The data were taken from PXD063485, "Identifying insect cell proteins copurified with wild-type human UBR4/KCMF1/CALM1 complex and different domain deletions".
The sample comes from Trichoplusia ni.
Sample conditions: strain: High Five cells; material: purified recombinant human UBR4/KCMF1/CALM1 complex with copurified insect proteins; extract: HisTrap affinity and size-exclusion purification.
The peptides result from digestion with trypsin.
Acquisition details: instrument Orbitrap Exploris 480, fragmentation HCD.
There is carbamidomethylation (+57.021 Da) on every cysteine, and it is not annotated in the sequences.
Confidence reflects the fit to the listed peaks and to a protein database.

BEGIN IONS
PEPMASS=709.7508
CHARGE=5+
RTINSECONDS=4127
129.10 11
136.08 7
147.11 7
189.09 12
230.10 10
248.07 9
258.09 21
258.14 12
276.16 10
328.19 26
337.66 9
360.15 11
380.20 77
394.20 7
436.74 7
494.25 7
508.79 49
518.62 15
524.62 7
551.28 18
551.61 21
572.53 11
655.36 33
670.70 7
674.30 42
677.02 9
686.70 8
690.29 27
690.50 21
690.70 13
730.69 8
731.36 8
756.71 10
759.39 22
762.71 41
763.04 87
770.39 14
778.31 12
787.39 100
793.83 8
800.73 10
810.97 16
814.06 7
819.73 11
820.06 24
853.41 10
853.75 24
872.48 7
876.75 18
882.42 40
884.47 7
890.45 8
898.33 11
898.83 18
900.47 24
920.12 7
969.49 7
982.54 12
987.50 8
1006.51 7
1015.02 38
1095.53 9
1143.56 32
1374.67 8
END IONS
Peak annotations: 147.11 y1+, 655.36 y5+, 328.19 y5++, 770.39 y6+, 982.54 y8+, 1015.02 y16++, 677.02 y16+++, 1143.56 y18++, 762.71 y18+++, 800.73 y19+++, 819.73 y20+++, 853.41 y21+++, 882.42 y22+++, 920.12 y23+++, 248.07 b2+, 674.30 b6+, 337.66 b6++, 787.39 b7+, 394.20 b7++, 900.47 b8+, 987.50 b9+, 494.25 b9++, 129.10 y1-H2O+, 969.49 b9-H2O+, 759.39 a7+, 872.48 a8+, 189.09 int ST, 230.10 int PC-CO, 258.09 int PC, 360.15 int STGN, 136.08 Y immonium, 763.04 y18+++ isotope, 820.06 y20+++ isotope, 853.75 y21+++ isotope
Proposed sequence: SCVRNGIISTGNPCPICRDEYLVLDHRNTK, probability 0.90
Modifications: only the fixed ones; Molecular formula: C147H242N48O48S3; Error: +1.2 ppm; Share of listed intensity explained: 62%; Bonds covered: 13 of 29; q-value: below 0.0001; Precursor neutral mass: 3543.718 Da; Stretches of unproven order: S1-C2, V3-G6, P13-C14, P15-L22, V23-L24, H26-T29